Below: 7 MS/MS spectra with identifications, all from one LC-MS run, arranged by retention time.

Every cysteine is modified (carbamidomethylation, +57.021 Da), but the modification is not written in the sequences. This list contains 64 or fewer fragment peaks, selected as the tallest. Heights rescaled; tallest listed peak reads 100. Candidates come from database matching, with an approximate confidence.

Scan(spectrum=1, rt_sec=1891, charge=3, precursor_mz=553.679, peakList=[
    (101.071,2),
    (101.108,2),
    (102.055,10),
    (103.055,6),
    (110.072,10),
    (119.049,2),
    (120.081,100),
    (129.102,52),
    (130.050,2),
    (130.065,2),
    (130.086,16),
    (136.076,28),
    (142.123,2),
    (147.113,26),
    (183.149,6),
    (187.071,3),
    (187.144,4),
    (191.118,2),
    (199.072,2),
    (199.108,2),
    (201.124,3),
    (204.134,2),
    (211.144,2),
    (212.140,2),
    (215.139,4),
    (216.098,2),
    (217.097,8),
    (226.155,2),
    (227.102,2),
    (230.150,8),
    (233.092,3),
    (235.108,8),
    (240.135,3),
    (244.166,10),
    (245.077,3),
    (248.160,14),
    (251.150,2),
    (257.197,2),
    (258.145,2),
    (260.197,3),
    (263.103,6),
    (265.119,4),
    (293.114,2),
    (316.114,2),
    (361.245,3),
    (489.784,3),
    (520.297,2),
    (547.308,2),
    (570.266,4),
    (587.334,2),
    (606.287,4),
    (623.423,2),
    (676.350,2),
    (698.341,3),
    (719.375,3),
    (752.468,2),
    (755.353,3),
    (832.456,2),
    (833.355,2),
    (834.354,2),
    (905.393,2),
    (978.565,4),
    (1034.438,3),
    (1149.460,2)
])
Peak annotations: 147.113 y1 +K; 260.197 y2 +L; 187.144 y3^2+ +I; 623.423 y5 +HL; 752.468 y6 +E; 978.565 y8 +PE; 489.784 y8^2+; 215.139 b2 +IT; 587.334 b10^2+; 129.102 y1-H2O; 130.086 y1-NH3; 101.108 imm. K; 102.055 imm. E; 110.072 imm. H
Rank 1: ITKKPIPEEHLILK (prob. 99%)
Modified residues: none
Molecular formula: C78H135N19O20
Cleavages seen: 8 of 13
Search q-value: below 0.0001

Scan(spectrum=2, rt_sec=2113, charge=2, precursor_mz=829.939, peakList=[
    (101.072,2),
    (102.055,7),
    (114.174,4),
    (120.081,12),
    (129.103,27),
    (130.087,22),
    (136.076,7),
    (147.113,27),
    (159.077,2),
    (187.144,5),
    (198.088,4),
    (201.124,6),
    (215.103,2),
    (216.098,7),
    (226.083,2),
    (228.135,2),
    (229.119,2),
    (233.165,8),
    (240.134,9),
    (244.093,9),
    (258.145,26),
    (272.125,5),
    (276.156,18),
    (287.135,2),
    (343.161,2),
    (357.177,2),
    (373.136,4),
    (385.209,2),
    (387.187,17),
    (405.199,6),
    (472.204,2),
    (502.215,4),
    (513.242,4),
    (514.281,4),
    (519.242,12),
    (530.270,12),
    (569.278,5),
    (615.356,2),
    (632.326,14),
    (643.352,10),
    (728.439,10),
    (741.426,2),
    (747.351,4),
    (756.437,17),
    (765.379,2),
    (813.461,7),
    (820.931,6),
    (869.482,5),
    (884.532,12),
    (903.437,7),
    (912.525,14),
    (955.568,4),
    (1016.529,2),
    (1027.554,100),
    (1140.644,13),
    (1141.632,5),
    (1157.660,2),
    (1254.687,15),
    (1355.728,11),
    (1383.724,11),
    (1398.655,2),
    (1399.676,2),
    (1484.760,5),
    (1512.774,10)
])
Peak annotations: 147.113 y1 +K; 276.156 y2 +E; 405.199 y3 +E; 519.242 y4 +N; 632.326 y5 +I; 747.351 y6 +D; 903.437 y8 +GV; 1016.529 y9 +I; 159.077 b2 +AS; 216.098 b3 +G; 287.135 b4 +A; 530.270 b6 +SR; 643.352 b7 +I; 756.437 b8 +I; 813.461 b9 +G; 912.525 b10 +V; 1027.554 b11 +D; 514.281 b11^2+; 1140.644 b12 +I; 1254.687 b13 +N; 1383.724 b14 +E; 1512.774 b15 +E; 129.103 y1-H2O; 130.087 y1-NH3; 258.145 y2-H2O; 387.187 y3-H2O; 502.215 y4-NH3; 1355.728 y12-NH3; 198.088 b3-H2O; 513.242 b6-NH3; 615.356 a7; 728.439 a8; 884.532 a10; 820.931 prec-H2O^2+; 201.124 int. DI-CO; 215.103 int. VD; 226.083 int. NE-H2O; 228.135 int. IN; 229.119 int. DI; 244.093 int. NE; 272.125 int. GVD; 343.161 int. DIN; 357.177 int. INE; 373.136 int. NEE; 385.209 int. IGVD; 472.204 int. DINE; 102.055 imm. E
Rank 1: ASGASRIIGVDINEEK (prob. 99%)
Modified residues: none
Molecular formula: C69H119N21O26
Cleavages seen: 13 of 15
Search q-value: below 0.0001

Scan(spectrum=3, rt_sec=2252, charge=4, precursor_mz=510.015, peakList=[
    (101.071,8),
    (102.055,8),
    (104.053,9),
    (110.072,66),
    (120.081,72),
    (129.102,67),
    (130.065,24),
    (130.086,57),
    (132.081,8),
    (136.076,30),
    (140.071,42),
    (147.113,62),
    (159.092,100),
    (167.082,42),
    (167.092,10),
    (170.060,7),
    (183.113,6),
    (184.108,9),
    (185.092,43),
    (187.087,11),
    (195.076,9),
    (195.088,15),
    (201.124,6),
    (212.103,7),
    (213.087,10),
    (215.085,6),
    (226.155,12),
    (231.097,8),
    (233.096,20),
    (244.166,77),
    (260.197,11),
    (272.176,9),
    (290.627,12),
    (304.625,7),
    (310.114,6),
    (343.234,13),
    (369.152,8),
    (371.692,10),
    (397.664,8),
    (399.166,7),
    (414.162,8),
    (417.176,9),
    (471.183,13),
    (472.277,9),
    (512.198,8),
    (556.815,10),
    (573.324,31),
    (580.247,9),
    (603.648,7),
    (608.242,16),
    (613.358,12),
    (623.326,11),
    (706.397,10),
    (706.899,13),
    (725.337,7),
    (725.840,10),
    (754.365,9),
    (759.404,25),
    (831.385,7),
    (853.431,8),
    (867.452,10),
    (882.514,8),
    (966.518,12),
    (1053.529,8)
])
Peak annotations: 147.113 y1 +K; 260.197 y2 +I; 882.514 y7; 556.815 y9^2+ +MV; 613.358 y10^2+ +L; 706.397 y11^2+ +W; 129.102 y1-H2O; 130.086 y1-NH3; 212.103 b2-H2O; 213.087 b2-NH3; 414.162 b4-H2O; 471.183 b5-H2O; 608.242 b6-H2O; 304.625 b6-H2O^2+; 397.664 b7-H2O^2+; 831.385 b14-NH3^2+; 101.071 a1; 310.114 int. DGH; 102.055 imm. E; 104.053 imm. M; 110.072 imm. H; 159.092 imm. W; 706.899 y11^2+ 13C
Rank 1: QTSDGHWLMVHRTEVIK (prob. 90%)
Modified residues: none
Molecular formula: C89H141N27O26S
Cleavages seen: 6 of 16
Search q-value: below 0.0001
Further peaks fit a co-eluting peptide: EMWTEVPK (2+, m/z 510.25): 244.166 y2; 343.234 y3; 472.277 y4; 573.324 y5; 759.404 y6

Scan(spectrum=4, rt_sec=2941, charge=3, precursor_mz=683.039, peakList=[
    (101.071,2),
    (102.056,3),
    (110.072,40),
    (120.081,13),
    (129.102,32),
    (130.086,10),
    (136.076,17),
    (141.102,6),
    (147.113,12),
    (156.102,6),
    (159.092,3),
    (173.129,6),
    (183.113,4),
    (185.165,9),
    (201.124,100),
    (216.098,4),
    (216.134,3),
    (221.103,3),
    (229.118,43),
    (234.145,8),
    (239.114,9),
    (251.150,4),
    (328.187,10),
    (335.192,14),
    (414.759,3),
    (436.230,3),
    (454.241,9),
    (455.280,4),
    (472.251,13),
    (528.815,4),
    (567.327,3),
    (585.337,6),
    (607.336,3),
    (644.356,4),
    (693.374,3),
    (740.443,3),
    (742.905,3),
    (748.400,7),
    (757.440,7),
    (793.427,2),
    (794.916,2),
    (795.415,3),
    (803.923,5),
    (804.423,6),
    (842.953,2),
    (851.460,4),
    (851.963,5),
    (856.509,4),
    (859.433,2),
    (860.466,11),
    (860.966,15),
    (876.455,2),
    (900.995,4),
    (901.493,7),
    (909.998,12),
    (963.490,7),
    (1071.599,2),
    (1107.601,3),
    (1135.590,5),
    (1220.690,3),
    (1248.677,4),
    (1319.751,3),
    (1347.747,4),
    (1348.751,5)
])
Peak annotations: 147.113 y1 +K; 234.145 y2 +S; 335.192 y3 +T; 472.251 y4 +H; 585.337 y5 +L; 748.400 y6 +Y; 876.455 y7 +Q; 963.490 y8 +S; 803.923 y13^2+; 860.466 y14^2+ +I; 909.998 y15^2+ +V; 229.118 b2 +DI; 328.187 b3 +V; 129.102 y1-H2O; 130.086 y1-NH3; 216.134 y2-H2O; 454.241 y4-H2O; 567.327 y5-H2O; 859.433 y7-NH3; 794.916 y13-H2O^2+; 795.415 y13-NH3^2+; 851.460 y14-H2O^2+; 900.995 y15-H2O^2+; 901.493 y15-NH3^2+; 201.124 a2; 216.098 int. SQ; 221.103 int. HT-H2O; 239.114 int. HT; 251.150 int. LH; 101.071 imm. Q; 102.056 imm. E; 110.072 imm. H; 136.076 imm. Y; 804.423 y13^2+ 13C; 851.963 y14-H2O^2+ 13C; 860.966 y14^2+ 13C
Rank 1: DIVIKREMVSQYLHTSK (prob. 99%)
Modified residues: none
Molecular formula: C90H151N25O27S
Cleavages seen: 11 of 16
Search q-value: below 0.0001

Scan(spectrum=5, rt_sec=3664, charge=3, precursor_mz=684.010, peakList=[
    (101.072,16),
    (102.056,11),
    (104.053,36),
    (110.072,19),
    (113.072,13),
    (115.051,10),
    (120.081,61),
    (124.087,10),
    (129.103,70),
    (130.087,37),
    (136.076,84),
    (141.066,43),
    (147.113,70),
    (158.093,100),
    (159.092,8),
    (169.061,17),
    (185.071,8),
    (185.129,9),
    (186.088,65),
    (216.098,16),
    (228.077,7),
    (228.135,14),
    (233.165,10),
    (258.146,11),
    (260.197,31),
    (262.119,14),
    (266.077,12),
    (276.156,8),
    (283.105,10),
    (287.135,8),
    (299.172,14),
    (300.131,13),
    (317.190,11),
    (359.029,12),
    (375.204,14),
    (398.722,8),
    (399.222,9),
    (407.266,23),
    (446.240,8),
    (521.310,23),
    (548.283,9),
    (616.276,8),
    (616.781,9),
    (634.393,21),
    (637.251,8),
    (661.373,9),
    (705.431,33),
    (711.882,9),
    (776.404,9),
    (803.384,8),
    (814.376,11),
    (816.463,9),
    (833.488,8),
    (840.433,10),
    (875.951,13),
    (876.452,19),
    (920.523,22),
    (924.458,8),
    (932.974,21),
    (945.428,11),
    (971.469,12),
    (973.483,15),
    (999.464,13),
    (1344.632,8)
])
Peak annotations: 147.113 y1 +K; 260.197 y2 +I; 407.266 y3 +F; 521.310 y4 +N; 634.393 y5 +L; 705.431 y6 +A; 833.488 y7 +Q; 920.523 y8 +S; 711.882 y13^2+; 776.404 y14^2+ +E; 840.433 y15^2+ +Q; 875.951 y16^2+ +A; 932.974 y17^2+ +N; 186.088 b2 +NA; 300.131 b3 +N; 999.464 b10; 129.103 y1-H2O; 130.087 y1-NH3; 816.463 y7-NH3; 924.458 y17-NH3^2+; 169.061 b2-NH3; 283.105 b3-NH3; 158.093 a2; 971.469 a10; 185.129 int. AL; 216.098 int. SQ; 228.135 int. LN; 262.119 int. NF; 287.135 int. SQA; 299.172 int. ALN; 375.204 int. LNF; 446.240 int. ALNF; 101.072 imm. Q; 102.056 imm. E; 104.053 imm. M; 120.081 imm. F; 876.452 y16^2+ 13C
Rank 1: NANAQERSGAMSQALNFIK (prob. 99%)
Modified residues: none
Molecular formula: C85H140N28O29S
Cleavages seen: 14 of 18
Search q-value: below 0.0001

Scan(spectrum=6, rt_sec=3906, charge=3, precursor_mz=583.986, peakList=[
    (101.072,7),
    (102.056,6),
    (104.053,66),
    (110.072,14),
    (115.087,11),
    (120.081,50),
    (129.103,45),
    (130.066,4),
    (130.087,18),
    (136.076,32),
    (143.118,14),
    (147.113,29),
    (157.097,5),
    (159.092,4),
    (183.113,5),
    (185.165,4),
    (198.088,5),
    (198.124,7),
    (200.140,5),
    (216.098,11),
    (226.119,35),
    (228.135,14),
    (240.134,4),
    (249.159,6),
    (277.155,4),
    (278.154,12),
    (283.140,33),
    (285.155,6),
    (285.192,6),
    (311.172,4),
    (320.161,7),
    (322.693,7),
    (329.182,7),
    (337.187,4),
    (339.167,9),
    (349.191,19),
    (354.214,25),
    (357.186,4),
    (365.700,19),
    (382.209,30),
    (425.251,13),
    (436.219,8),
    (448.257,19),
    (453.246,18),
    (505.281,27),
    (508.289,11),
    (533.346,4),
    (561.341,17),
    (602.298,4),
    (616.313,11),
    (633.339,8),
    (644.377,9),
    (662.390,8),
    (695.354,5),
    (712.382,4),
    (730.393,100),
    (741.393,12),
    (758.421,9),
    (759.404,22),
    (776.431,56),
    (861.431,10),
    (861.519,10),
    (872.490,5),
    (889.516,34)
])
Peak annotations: 147.113 y1 +K; 278.154 y2 +M; 349.191 y3 +A; 505.281 y5 +GV; 633.339 y6 +Q; 730.393 y7 +P; 365.700 y7^2+; 861.431 y8 +M; 285.192 b3 +KGV; 448.257 b4 +Y; 561.341 b5 +L; 662.390 b6 +T; 776.431 b7 +N; 889.516 b8 +I; 129.103 y1-H2O; 130.087 y1-NH3; 616.313 y6-NH3; 357.186 y7-NH3^2+; 644.377 b6-H2O; 322.693 b6-H2O^2+; 758.421 b7-H2O; 759.404 b7-NH3; 872.490 b8-NH3; 533.346 a5; 861.519 a8; 157.097 int. GV; 198.088 int. TN-H2O; 198.124 int. PQ-CO; 200.140 int. NI-CO; 216.098 int. TN; 226.119 int. PQ; 228.135 int. NI; 249.159 int. YL-CO; 277.155 int. YL; 283.140 int. PQG; 285.155 int. QGV; 311.172 int. LTN-H2O; 320.161 int. GVY; 329.182 int. LTN; 382.209 int. PQGV; 453.246 int. PQGVA; 101.072 imm. Q; 104.053 imm. M; 136.076 imm. Y
Rank 1: KGVYLTNIMPQGVAMK (prob. 99%)
Modified residues: none
Molecular formula: C78H132N20O21S2
Cleavages seen: 12 of 15
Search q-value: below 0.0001

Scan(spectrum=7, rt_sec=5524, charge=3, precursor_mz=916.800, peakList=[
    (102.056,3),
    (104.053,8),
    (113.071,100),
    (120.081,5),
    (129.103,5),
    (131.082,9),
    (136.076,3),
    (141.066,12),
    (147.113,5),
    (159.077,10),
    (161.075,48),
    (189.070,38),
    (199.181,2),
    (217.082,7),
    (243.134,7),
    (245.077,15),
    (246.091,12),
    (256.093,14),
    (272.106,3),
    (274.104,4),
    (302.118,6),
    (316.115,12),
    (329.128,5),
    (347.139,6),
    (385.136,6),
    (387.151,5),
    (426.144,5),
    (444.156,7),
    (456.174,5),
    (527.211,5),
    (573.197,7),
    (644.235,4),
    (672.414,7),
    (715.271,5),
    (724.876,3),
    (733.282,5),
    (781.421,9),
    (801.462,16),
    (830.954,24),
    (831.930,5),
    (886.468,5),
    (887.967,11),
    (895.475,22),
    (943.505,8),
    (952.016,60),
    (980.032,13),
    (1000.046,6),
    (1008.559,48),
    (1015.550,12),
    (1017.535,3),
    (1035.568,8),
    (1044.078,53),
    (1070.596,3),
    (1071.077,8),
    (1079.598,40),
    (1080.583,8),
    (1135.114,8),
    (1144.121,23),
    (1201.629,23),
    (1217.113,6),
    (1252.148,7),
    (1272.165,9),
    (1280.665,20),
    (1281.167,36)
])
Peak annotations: 147.113 y1 +K; 672.414 y5; 801.462 y6 +E; 1017.535 y8 +SE; 724.876 y12^2+; 781.421 y13^2+ +L; 830.954 y14^2+ +V; 895.475 y15^2+ +E; 952.016 y16^2+ +I; 1008.559 y17^2+ +I; 1044.078 y18^2+ +A; 1079.598 y19^2+ +A; 1144.121 y20^2+ +E; 1201.629 y21^2+ +D; 1252.148 y22^2+ +T; 1280.665 y23^2+ +G; 189.070 b2 +GM; 246.091 b3 +G; 347.139 b4 +T; 733.282 b8; 129.103 y1-H2O; 886.468 y15-H2O^2+; 943.505 y16-NH3^2+; 1000.046 y17-NH3^2+; 1035.568 y18-NH3^2+; 1070.596 y19-H2O^2+; 1071.077 y19-NH3^2+; 1135.114 y20-H2O^2+; 329.128 b4-H2O; 444.156 b5-H2O; 573.197 b6-H2O; 644.235 b7-H2O; 715.271 b8-H2O; 161.075 a2; 131.082 int. GT-CO; 141.066 int. GT-H2O; 159.077 int. GT; 217.082 int. TD; 243.134 int. IE; 245.077 int. DE; 256.093 int. GTD-H2O; 274.104 int. GTD; 316.115 int. DEA; 387.151 int. DEAA; 102.056 imm. E; 104.053 imm. M; 1281.167 y23^2+ 13C
Rank 1: GMGTDEAAIIEVLSSRTSEERQQIK (prob. 99%)
Modified residues: none
Molecular formula: C113H194N34O43S
Cleavages seen: 16 of 24
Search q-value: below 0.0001

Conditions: The sample was obtained from Mus musculus. The sample: fraction: SAX fraction pH 3. The proteins underwent trypsin digestion. Frag. method: HCD.